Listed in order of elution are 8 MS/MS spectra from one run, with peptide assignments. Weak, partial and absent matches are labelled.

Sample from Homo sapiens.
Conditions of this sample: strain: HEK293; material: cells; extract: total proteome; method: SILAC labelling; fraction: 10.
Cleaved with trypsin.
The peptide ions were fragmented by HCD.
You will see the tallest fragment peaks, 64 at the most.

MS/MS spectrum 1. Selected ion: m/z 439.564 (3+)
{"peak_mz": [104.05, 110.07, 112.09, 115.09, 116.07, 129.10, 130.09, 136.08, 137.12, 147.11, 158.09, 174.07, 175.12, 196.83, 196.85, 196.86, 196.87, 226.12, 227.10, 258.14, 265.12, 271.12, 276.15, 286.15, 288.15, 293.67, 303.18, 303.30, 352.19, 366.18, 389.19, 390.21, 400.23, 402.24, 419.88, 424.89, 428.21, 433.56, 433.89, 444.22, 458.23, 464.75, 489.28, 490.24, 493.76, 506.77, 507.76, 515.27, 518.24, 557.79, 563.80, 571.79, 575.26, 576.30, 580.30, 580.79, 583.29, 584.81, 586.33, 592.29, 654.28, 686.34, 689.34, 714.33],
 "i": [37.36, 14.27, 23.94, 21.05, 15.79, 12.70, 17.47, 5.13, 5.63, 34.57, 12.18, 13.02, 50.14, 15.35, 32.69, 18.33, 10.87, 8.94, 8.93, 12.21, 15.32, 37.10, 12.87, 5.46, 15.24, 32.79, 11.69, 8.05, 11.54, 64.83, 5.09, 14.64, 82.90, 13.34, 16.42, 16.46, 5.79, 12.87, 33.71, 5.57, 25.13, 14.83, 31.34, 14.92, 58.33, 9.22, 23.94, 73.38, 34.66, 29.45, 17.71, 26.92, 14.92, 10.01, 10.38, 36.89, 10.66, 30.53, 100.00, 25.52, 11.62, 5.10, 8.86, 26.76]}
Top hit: MRTEGRPSVQR, 99%
Mods: none | Species: Homo sapiens
Explained peaks:
| m/z | ion |
|---|---|
| 104.05 | imm(M) |
| 112.09 | imm(R-NH3) |
| 158.09 | y1-NH3 |
| 175.12 | y1 |
| 271.12 | b2-NH3 |
| 286.15 | y2-NH3 |
| 288.15 | b2 |
| 293.67 | y5 2+ |
| 303.18 | y2 |
| 366.18 | b6 2+ |
| 389.19 | b3 |
| 400.23 | y7 2+ |
| 402.24 | y3 |
| 433.56 | prec-H2O 3+ |
| 433.89 | prec-NH3 3+ |
| 458.23 | b8 2+ |
| 464.75 | y8 2+ |
| 489.28 | y4 |
| 490.24 | a4 |
| 507.76 | b9 2+ |
| 515.27 | y9 2+ |
| 518.24 | b4 |
| 571.79 | b10 2+ |
| 575.26 | b5 |
| 584.81 | y10-NH3 2+ |
| 586.33 | y5 |
| 714.33 | b6-NH3 |

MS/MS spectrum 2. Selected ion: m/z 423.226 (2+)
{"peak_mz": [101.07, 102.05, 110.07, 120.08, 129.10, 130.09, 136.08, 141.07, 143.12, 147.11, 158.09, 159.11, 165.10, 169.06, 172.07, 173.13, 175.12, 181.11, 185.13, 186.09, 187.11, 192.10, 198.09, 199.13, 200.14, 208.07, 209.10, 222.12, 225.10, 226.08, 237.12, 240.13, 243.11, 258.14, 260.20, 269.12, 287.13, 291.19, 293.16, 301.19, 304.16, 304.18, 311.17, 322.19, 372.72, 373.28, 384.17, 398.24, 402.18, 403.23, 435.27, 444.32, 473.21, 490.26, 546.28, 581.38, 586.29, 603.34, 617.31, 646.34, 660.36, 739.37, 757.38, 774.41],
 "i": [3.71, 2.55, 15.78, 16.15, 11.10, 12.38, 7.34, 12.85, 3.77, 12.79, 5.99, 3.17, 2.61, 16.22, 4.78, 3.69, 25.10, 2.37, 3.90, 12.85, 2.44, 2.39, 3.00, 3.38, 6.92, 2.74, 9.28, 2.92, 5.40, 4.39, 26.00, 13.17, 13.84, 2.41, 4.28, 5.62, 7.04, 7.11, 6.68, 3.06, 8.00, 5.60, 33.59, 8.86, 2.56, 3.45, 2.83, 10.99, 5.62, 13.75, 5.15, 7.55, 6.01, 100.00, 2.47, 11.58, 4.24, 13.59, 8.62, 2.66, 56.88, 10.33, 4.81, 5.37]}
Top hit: ANGLSVER, 99%
Mods: none | Species: Homo sapiens
Explained peaks:
| m/z | ion |
|---|---|
| 102.05 | imm(E) |
| 158.09 | a2 |
| 159.11 | int SV-CO |
| 169.06 | b2-NH3 |
| 172.07 | int NG |
| 175.12 | y1 |
| 186.09 | b2 |
| 187.11 | int SV |
| 225.10 | b3-H2O |
| 226.08 | b3-NH3 |
| 237.12 | y4-NH3 2+ |
| 240.13 | int GLS-H2O |
| 243.11 | b3 |
| 258.14 | int GLS |
| 287.13 | y2-NH3 |
| 304.16 | y2 |
| 403.23 | y3 |
| 490.26 | y4 |
| 603.34 | y5 |
| 660.36 | y6 |
| 757.38 | y7-NH3 |
| 774.41 | y7 |

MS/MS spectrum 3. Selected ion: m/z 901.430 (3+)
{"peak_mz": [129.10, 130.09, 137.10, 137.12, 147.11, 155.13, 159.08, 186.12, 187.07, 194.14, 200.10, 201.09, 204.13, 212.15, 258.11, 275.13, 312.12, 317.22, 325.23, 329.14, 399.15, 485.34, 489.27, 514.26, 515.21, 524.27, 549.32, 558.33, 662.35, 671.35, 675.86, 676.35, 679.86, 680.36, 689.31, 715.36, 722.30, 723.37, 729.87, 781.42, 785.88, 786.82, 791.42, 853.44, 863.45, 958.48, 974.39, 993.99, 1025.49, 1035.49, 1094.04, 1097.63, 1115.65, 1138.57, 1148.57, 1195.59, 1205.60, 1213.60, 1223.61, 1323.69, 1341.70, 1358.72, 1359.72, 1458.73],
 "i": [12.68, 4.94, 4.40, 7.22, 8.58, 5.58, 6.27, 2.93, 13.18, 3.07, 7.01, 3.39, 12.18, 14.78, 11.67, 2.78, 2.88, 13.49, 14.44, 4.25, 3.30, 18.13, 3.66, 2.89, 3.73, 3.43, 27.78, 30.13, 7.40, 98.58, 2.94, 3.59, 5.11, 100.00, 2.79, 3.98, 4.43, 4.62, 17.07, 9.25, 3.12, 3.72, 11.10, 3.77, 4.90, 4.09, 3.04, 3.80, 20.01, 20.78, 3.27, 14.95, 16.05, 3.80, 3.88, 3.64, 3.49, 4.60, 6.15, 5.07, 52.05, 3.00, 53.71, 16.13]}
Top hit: DAAQEAEAGTGLEPGSNSGQC[Carbamidomethyl]SVPLKK isolated at M+1, 90%
Mods: carbamidomethylation on C21 | Species: Homo sapiens
Explained peaks:
| m/z | ion |
|---|---|
| 129.10 | y1-H2O |
| 130.09 | y1-NH3 |
| 147.11 | y1 |
| 159.08 | a2 |
| 187.07 | b2 |
| 258.11 | b3 |
| 485.34 | y4 |
| 515.21 | b5 |
| 729.87 | y14 2+ |
| 785.88 | y15-NH3 2+ |
| 958.48 | y19 2+ |
| 993.99 | y20 2+ |
| 1094.04 | y22 2+ |
| 1458.73 | y14 |

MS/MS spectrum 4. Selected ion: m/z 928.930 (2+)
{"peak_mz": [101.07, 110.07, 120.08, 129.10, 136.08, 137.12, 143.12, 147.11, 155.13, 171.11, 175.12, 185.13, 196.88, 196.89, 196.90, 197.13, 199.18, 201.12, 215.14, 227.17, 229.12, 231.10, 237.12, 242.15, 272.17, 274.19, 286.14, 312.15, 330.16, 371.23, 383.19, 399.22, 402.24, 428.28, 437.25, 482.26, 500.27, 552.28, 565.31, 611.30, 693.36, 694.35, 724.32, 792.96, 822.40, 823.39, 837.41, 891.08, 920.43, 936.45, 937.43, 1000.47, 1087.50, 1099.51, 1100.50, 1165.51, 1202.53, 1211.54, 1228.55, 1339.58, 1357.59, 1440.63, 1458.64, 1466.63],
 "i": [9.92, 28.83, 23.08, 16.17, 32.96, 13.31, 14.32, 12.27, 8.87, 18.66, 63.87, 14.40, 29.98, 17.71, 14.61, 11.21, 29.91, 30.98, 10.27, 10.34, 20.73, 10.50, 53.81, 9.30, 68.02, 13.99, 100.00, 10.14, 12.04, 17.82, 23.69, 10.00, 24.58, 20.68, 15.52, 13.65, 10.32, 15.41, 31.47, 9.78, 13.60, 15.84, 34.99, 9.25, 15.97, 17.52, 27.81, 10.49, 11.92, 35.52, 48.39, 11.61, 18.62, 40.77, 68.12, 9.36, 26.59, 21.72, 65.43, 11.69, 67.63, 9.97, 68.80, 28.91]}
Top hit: VADLTEQYN[Deamidated]EQYGAVR, 65%; else VADLTEQYNEQ[Deamidated]YGAVR, 30%
These differ only in where the modification sits.
Species: Homo sapiens
Explained peaks (best match):
| m/z | ion |
|---|---|
| 101.07 | imm(Q) |
| 136.08 | imm(Y) |
| 143.12 | a2 |
| 171.11 | b2 |
| 175.12 | y1 |
| 197.13 | int LT-H2O |
| 201.12 | int DL-CO |
| 215.14 | int LT |
| 229.12 | int DL |
| 231.10 | int TE |
| 274.19 | y2 |
| 286.14 | b3 |
| 312.15 | int DLT-H2O |
| 330.16 | int DLT |
| 371.23 | a4 |
| 399.22 | b4 |
| 402.24 | y4 |
| 482.26 | b5-H2O |
| 500.27 | b5 |
| 565.31 | y5 |
| 611.30 | b6-H2O |
| 693.36 | y6 |
| 822.40 | y7 |
| 920.43 | b8 |
| 937.43 | y8 |
| 1100.50 | y9 |
| 1211.54 | y10-NH3 |
| 1228.55 | y10 |
| 1339.58 | y11-H2O |
| 1357.59 | y11 |
| 1440.63 | y12-H2O |
| 1458.64 | y12 |

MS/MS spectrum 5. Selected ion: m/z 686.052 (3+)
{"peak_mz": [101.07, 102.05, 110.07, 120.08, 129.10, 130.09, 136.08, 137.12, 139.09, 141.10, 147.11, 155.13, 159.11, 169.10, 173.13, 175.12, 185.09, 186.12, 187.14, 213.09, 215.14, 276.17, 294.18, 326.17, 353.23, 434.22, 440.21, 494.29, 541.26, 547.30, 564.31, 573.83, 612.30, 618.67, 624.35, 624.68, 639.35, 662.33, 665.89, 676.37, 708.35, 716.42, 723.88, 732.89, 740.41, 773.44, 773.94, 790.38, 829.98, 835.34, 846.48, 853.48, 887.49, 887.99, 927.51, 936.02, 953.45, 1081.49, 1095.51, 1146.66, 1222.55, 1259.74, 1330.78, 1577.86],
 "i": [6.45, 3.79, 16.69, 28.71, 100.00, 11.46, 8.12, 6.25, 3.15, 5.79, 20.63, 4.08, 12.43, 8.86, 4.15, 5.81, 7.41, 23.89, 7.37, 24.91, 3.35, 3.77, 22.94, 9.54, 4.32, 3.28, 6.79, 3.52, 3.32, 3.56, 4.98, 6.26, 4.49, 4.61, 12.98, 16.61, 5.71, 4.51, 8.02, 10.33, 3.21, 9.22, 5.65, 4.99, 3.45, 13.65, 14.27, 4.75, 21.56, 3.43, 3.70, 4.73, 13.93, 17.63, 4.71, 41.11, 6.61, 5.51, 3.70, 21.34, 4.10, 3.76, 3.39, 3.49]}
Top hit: GKPDLNTALPVRQTASIFK, 99%
Mods: none | Species: Homo sapiens
Explained peaks:
| m/z | ion |
|---|---|
| 101.07 | imm(Q) |
| 120.08 | imm(F) |
| 129.10 | y1-H2O |
| 130.09 | y1-NH3 |
| 147.11 | y1 |
| 169.10 | b2-NH3 |
| 185.09 | int PD-CO |
| 186.12 | b2 |
| 213.09 | int PD |
| 276.17 | y2-H2O |
| 294.18 | y2 |
| 326.17 | int PDL |
| 353.23 | int PVR |
| 440.21 | int PDLN |
| 494.29 | y4 |
| 541.26 | int PDLNT |
| 573.83 | y10 2+ |
| 612.30 | int PDLNTA |
| 624.35 | y17 3+ |
| 624.68 | y17 3+ isotope |
| 665.89 | y12 2+ |
| 716.42 | y13 2+ |
| 773.44 | y14 2+ |
| 773.94 | y14 2+ isotope |
| 829.98 | y15 2+ |
| 887.49 | y16 2+ |
| 887.99 | y16 2+ isotope |
| 927.51 | y17-NH3 2+ |
| 936.02 | y17 2+ |
| 1146.66 | y10 |
| 1259.74 | y11 |
| 1330.78 | y12 |

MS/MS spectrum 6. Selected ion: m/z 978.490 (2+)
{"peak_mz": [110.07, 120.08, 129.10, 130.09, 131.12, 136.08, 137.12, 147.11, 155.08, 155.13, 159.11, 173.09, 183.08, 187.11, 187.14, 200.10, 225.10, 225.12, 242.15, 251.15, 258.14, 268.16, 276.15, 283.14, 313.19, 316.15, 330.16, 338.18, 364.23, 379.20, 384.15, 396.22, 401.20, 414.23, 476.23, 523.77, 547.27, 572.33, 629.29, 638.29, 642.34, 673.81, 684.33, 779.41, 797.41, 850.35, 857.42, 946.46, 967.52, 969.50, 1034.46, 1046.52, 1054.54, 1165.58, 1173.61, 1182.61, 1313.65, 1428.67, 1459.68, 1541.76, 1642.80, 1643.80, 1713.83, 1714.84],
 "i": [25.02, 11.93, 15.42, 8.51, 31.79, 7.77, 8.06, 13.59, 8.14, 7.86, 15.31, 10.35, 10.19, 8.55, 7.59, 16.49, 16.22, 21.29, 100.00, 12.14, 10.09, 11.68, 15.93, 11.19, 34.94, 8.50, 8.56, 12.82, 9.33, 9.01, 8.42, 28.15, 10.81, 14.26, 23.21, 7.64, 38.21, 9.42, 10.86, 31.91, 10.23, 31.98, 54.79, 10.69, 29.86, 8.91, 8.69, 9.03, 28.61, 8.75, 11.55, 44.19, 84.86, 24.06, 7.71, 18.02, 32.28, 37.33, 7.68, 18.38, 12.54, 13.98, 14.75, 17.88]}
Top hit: LQATLDMQSGIIHAAEEK isolated at M+1, 90%
Mods: none | Species: Homo sapiens
Explained peaks:
| m/z | ion |
|---|---|
| 110.07 | imm(H) |
| 129.10 | y1-H2O |
| 130.09 | y1-NH3 |
| 147.11 | y1 |
| 155.08 | int AT-H2O |
| 173.09 | int AT |
| 200.10 | int QA |
| 225.12 | b2-NH3 |
| 242.15 | b2 |
| 251.15 | int IH |
| 258.14 | y2-H2O |
| 276.15 | y2 |
| 313.19 | b3 |
| 330.16 | int TLD |
| 364.23 | int IIH |
| 396.22 | b4-H2O |
| 401.20 | int ATLD |
| 414.23 | b4 |
| 476.23 | y4 |
| 547.27 | y5 |
| 642.34 | b6 |
| 684.33 | y6 |
| 779.41 | y7-H2O |
| 797.41 | y7 |
| 857.42 | y16 2+ |
| 967.52 | y9 |
| 1054.54 | y10 |
| 1165.58 | y11-NH3 |
| 1182.61 | y11 |
| 1313.65 | y12 |
| 1428.67 | y13 |
| 1541.76 | y14 |
| 1642.80 | y15 |
| 1643.80 | y15 isotope |
| 1713.83 | y16 |
| 1714.84 | y16 isotope |

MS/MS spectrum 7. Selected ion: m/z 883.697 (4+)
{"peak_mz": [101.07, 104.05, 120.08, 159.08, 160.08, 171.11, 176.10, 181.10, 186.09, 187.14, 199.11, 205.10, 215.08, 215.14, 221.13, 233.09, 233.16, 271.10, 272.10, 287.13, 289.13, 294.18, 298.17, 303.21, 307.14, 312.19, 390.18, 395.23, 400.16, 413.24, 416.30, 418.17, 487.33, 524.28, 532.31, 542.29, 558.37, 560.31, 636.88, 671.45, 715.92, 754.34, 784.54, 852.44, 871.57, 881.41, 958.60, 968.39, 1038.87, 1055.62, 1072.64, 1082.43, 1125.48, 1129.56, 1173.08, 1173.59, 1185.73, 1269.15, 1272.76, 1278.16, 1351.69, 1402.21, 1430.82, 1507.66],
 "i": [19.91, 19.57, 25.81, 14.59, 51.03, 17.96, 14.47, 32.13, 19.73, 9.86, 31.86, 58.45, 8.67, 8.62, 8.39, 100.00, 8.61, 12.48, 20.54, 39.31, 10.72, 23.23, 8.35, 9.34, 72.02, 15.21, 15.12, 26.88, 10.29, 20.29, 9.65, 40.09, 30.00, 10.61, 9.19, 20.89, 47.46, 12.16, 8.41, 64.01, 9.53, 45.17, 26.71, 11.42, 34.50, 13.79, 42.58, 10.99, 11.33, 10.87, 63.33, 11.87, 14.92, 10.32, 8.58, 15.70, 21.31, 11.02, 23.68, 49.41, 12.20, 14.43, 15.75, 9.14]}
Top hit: MTGQPTITFPISHSMLDEDGTSLNSSILAALRK, 99%
Mods: none | Species: Homo sapiens
Explained peaks:
| m/z | ion |
|---|---|
| 101.07 | imm(Q) |
| 104.05 | imm(M) |
| 120.08 | imm(F) |
| 159.08 | int TG |
| 171.11 | int PT-CO |
| 181.10 | int PT-H2O |
| 186.09 | int GQ |
| 187.14 | int TI-CO |
| 199.11 | int PT |
| 205.10 | a2 |
| 215.08 | b2-H2O |
| 215.14 | int TI |
| 233.09 | b2 |
| 272.10 | b3-H2O |
| 287.13 | int TGQ |
| 294.18 | int PTI-H2O |
| 298.17 | int PIS |
| 303.21 | y2 |
| 312.19 | int PTI |
| 390.18 | a4 |
| 400.16 | b4-H2O |
| 413.24 | int PTIT |
| 416.30 | y3 |
| 418.17 | b4 |
| 487.33 | y4 |
| 558.37 | y5 |
| 560.31 | int PTITF |
| 636.88 | y12 2+ |
| 671.45 | y6 |
| 715.92 | y14 2+ |
| 784.54 | y7 |
| 852.44 | y24 3+ |
| 871.57 | y8 |
| 958.60 | y9 |
| 1038.87 | y29 3+ |
| 1055.62 | y10-NH3 |
| 1072.64 | y10 |
| 1129.56 | y21 2+ |
| 1173.08 | y22 2+ |
| 1173.59 | y22 2+ isotope |
| 1185.73 | y11 |
| 1269.15 | y24-H2O 2+ |
| 1272.76 | y12 |
| 1278.16 | y24 2+ |
| 1351.69 | y25 2+ |
| 1402.21 | y26 2+ |
| 1430.82 | y14 |

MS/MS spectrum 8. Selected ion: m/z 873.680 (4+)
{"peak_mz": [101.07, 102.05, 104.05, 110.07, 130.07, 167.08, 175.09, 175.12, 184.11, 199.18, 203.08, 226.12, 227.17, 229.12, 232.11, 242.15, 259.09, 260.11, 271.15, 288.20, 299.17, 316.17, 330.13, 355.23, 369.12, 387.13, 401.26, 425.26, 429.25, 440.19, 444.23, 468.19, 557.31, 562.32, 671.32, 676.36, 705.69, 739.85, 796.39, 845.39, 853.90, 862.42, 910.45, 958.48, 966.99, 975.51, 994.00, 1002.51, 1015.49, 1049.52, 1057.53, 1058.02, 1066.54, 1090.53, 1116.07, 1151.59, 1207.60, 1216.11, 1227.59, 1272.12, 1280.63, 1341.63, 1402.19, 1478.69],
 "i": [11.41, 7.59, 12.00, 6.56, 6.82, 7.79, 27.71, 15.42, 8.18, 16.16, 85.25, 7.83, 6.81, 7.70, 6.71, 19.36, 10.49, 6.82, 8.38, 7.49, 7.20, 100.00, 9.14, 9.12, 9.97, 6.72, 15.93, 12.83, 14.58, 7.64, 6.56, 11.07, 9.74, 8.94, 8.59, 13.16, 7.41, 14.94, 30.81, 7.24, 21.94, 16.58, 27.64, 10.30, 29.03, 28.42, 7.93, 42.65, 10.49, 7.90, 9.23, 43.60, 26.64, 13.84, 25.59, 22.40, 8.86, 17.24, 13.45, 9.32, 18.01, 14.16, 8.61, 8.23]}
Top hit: MALIQMGSVEEAVQALIDLHNHDLGENHHLR isolated at M+1, 70%; else MALIQ[Deamidated]MGSVEEAVQALIDLHNHDLGENHHLR, 20%
Species: Homo sapiens
Explained peaks (best match):
| m/z | ion |
|---|---|
| 101.07 | imm(Q) |
| 102.05 | imm(E) |
| 104.05 | imm(M) |
| 110.07 | imm(H) |
| 175.09 | a2 |
| 175.12 | y1 |
| 199.18 | int LI-CO |
| 203.08 | b2 |
| 227.17 | int LI |
| 229.12 | int VE |
| 232.11 | int QM-CO |
| 242.15 | int IQ |
| 259.09 | int EE |
| 260.11 | int QM |
| 288.20 | y2 |
| 299.17 | int AVQ |
| 316.17 | b3 |
| 330.13 | int EEA |
| 355.23 | int LIQ |
| 401.26 | a4 |
| 425.26 | y3 |
| 429.25 | b4 |
| 557.31 | b5 |
| 562.32 | y4 |
| 671.32 | y11 2+ |
| 676.36 | y5 |
| 739.85 | y12 2+ |
| 796.39 | y13 2+ |
| 845.39 | y7-NH3 |
| 853.90 | y14 2+ |
| 862.42 | y7 |
| 910.45 | y15 2+ |
| 958.48 | y8-NH3 |
| 966.99 | y16 2+ |
| 975.51 | y8 |
| 994.00 | y17-NH3 2+ |
| 1002.51 | y17 2+ |
| 1057.53 | y18-H2O 2+ |
| 1058.02 | y18-NH3 2+ |
| 1066.54 | y18 2+ |
| 1090.53 | y9 |
| 1116.07 | y19 2+ |
| 1151.59 | y20 2+ |
| 1207.60 | y21-NH3 2+ |
| 1216.11 | y21 2+ |
| 1227.59 | y10 |
| 1272.12 | y22-NH3 2+ |
| 1280.63 | y22 2+ |
| 1341.63 | y11 |
| 1402.19 | y25 2+ |
| 1478.69 | y12 |